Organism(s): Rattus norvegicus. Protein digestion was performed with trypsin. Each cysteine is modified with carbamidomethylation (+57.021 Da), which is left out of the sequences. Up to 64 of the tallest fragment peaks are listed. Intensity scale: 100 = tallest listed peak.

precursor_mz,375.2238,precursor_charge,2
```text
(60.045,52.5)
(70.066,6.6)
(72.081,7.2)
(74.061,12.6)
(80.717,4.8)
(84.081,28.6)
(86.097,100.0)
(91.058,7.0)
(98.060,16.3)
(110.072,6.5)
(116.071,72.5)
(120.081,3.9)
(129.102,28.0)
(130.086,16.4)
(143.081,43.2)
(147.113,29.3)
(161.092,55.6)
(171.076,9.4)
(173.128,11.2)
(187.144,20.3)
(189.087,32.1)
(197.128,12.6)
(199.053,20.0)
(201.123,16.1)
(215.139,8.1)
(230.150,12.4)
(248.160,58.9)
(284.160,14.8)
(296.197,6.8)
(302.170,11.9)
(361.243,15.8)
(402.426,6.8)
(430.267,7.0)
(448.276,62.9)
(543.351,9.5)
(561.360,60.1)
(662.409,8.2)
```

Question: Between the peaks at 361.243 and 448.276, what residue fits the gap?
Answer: gap=87.033; residue=serine (S); residue mass=87.032

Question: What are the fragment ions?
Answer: y1 +K at 147.113, y2 +T at 248.160, y3 +L at 361.243, y4 +S at 448.276, y5 +L at 561.360, y6 +T at 662.409, b2 +ST at 189.087, b3 +L at 302.170, y1-H2O at 129.102, y1-NH3 at 130.086, y2-H2O at 230.150, y4-H2O at 430.267, y5-H2O at 543.351, b2-H2O at 171.076, b3-H2O at 284.160, a1 at 60.045, a2 at 161.092, internal LS-CO at 173.128, internal TL-CO at 187.144, internal TL-H2O at 197.128, internal LS at 201.123, internal TL at 215.139, T immonium at 74.061, K-NH3 immonium at 84.081, L/I immonium at 86.097

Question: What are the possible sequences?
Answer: STLSLTK [confident, 99%]